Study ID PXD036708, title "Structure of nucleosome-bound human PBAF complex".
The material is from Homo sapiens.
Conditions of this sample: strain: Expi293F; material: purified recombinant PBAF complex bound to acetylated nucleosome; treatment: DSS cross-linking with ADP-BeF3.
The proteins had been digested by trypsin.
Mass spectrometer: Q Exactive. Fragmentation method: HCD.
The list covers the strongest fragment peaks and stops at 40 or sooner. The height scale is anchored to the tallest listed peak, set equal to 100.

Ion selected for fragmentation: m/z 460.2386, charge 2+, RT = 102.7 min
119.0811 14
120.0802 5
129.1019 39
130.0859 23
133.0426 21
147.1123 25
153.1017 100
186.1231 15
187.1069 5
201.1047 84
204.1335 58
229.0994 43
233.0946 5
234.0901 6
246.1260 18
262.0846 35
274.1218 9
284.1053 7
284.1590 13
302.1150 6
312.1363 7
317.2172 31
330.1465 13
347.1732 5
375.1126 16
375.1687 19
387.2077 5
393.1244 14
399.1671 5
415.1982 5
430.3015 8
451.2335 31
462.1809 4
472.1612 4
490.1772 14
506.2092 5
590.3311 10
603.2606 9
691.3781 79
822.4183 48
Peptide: PMTC(+57.02)ILGK (very strong)
Modifications: carbamidomethylation on C4 | Calculated mass: 918.4667 Da | Precursor mass error: -4.4 ppm | Explained intensity: 81% | Cleavages seen: 7 of 7 | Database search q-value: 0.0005 | Protein match: Protein polybromo-1 (PBRM1, Q86U86) | Taxon: Homo sapiens | Observed mass: 918.463 Da | Termini: one end was not made by the enzyme
Assigned peaks: 147.1123 -> y1 | 204.1335 -> y2 | 317.2172 -> y3 | 430.3015 -> y4 | 590.3311 -> y5 | 691.3781 -> y6 | 822.4183 -> y7 | 229.0994 -> b2 | 330.1465 -> b3 | 490.1772 -> b4 | 603.2606 -> b5 | 129.1019 -> y1-18 | 130.0859 -> y1-17 | 186.1231 -> y2-18 | 187.1069 -> y2-17 | 312.1363 -> b3-18 | 201.1047 -> a2 | 462.1809 -> a4 | 451.2335 -> prec-18(2+) | 233.0946 -> internal MT | 234.0901 -> internal TC(+57.02)-28 | 246.1260 -> internal C(+57.02)I-28 | 262.0846 -> internal TC(+57.02) | 274.1218 -> internal C(+57.02)I | 375.1126 -> internal MTC(+57.02)-18 | 375.1687 -> internal TC(+57.02)I | 387.2077 -> internal C(+57.02)IL | 393.1244 -> internal MTC(+57.02) | 506.2092 -> internal MTC(+57.02)I | 133.0426 -> imm(C(cam))